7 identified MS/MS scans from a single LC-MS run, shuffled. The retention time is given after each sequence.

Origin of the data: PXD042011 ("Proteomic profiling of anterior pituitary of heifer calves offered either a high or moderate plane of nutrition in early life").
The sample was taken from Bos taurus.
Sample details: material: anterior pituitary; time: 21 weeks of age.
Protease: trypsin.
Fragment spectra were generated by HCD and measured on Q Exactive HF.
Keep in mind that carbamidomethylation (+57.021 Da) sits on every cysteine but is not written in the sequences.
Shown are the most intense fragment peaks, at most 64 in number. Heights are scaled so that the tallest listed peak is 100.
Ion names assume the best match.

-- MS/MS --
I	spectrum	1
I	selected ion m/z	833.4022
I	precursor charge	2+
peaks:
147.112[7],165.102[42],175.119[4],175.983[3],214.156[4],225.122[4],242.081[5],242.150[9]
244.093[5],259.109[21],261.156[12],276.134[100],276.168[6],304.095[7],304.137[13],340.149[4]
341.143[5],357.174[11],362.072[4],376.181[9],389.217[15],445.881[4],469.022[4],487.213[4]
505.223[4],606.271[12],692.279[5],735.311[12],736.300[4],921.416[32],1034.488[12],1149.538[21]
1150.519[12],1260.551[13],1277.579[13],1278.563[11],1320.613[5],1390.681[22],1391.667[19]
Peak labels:
y1: 147.112
y2: 261.156
y3: 376.181
y4: 505.223
y5: 606.271
y6: 735.311
y8: 921.416
y9: 1034.488
y10: 1149.538
y11: 1277.579
y12: 1390.681
b2: 276.134
b3: 389.217
y4-H2O: 487.213
y11-NH3: 1260.551
b2-NH3: 259.109
QI-CO internal: 214.156
QI internal: 242.150
QD internal: 244.093
IQD internal: 357.174
Interpretation: FQIQDISVETEDNK
Match probability: 99%
tR = 55.5 min

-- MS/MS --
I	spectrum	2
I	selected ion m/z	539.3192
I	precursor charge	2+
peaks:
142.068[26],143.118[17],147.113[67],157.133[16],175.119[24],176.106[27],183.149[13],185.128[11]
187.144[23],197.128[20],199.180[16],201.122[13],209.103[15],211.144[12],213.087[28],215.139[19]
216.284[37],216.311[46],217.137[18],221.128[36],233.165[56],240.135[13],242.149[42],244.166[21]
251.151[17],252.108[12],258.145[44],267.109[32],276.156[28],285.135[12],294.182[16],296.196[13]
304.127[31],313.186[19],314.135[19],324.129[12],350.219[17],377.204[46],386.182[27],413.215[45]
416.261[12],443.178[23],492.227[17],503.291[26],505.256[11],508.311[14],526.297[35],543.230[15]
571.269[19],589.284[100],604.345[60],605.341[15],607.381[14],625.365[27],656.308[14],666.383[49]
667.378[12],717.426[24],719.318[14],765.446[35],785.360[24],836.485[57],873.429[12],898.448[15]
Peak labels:
y1: 147.113
y4: 508.311
y6: 666.383
y7: 765.446
y8: 836.485
b3: 242.149
b4: 313.186
Interpretation: AGIAVSAFTLK
Match probability: 99%
tR = 64.1 min

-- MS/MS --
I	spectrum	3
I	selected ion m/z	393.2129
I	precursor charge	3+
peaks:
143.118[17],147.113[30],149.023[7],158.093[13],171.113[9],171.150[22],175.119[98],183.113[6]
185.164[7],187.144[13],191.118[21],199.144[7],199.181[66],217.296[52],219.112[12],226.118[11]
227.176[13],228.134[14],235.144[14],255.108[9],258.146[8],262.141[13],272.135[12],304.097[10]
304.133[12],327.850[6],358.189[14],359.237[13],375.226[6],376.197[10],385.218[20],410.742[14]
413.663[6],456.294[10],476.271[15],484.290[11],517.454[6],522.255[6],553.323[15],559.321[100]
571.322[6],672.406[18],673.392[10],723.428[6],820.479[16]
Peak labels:
y1: 147.113
y2: 262.141
y3: 375.226
y4: 476.271
b2: 272.135
b3: 385.218
b4: 484.290
b5: 571.322
b2-NH3: 255.108
a4: 456.294
Interpretation: DRIVSMTLDK
Match probability: 99%
tR = 33.7 min

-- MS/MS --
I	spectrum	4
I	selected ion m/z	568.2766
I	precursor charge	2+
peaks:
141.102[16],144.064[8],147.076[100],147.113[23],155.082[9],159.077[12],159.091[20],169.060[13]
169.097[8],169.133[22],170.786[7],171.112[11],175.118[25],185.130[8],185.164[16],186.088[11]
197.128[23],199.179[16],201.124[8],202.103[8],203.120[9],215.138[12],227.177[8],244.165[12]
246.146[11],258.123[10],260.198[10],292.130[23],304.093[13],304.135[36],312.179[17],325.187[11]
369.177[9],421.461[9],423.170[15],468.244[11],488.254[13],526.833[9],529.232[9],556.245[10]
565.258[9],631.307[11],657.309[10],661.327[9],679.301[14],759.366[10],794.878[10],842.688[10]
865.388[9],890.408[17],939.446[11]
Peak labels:
y1: 147.076
y2: 246.146
b4: 369.177
b5: 468.244
b6: 631.307
b7: 759.366
b8: 890.408
YQM internal: 423.170
PVYQ internal: 488.254
Interpretation: VGDPVYQMVQ
Match probability: 99%
tR = 54.3 min

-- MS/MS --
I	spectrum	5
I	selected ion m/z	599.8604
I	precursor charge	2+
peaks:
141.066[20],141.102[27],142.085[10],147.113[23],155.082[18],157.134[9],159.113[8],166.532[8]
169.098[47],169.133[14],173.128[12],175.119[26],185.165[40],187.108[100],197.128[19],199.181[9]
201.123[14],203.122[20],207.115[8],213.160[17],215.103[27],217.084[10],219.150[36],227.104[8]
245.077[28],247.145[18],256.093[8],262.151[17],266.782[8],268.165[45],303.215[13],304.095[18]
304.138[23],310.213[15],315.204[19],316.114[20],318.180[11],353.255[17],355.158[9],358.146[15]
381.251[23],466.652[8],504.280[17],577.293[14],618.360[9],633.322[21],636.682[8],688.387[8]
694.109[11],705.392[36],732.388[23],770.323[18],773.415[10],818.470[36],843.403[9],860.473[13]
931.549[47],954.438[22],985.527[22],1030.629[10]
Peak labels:
y1: 147.113
y2: 303.215
y5: 618.360
y6: 705.392
y7: 818.470
y9: 1030.629
b2: 169.098
b3: 268.165
b4: 381.251
a2: 141.102
a4: 353.255
PVL internal: 310.213
Interpretation: APVLLSSLDRK
Match probability: 99%
tR = 43.6 min

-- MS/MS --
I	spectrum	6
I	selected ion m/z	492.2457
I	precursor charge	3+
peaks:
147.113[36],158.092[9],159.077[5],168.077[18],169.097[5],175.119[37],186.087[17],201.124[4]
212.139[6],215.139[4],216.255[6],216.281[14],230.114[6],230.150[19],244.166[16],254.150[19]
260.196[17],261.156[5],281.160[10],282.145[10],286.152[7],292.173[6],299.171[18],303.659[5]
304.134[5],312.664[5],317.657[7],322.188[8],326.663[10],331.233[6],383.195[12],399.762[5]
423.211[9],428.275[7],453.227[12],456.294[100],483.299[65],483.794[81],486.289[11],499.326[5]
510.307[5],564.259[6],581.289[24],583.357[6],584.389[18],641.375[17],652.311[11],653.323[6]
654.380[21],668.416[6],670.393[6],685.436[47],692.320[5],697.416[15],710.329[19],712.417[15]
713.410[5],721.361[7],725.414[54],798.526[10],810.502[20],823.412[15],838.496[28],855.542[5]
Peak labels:
y1: 175.119
y2: 322.188
y3: 453.227
y4: 581.289
y5: 710.329
y6: 823.412
b2: 286.152
b3: 423.211
b5: 652.311
b5++: 326.663
y1-NH3: 158.092
y4-NH3: 564.259
y5-H2O: 692.320
b5-H2O++: 317.657
Interpretation: ERHTQLEQMFR
Match probability: 99%
tR = 30.5 min

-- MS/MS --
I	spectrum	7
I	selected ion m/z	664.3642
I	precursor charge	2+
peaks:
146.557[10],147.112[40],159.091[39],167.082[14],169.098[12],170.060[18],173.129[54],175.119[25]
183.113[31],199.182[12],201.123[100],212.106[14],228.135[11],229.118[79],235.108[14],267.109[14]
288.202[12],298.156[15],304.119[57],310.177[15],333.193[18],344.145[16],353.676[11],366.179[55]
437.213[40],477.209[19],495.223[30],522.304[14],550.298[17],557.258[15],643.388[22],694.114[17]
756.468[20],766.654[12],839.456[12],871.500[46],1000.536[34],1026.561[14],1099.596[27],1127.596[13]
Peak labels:
y1: 175.119
y2: 288.202
y5: 643.388
y6: 756.468
y7: 871.500
y8: 1000.536
y9: 1099.596
b2: 229.118
b3-H2O: 310.177
a2: 201.123
VED internal: 344.145
Interpretation: EVVEDINQLLR
Match probability: 99%
tR = 71.4 min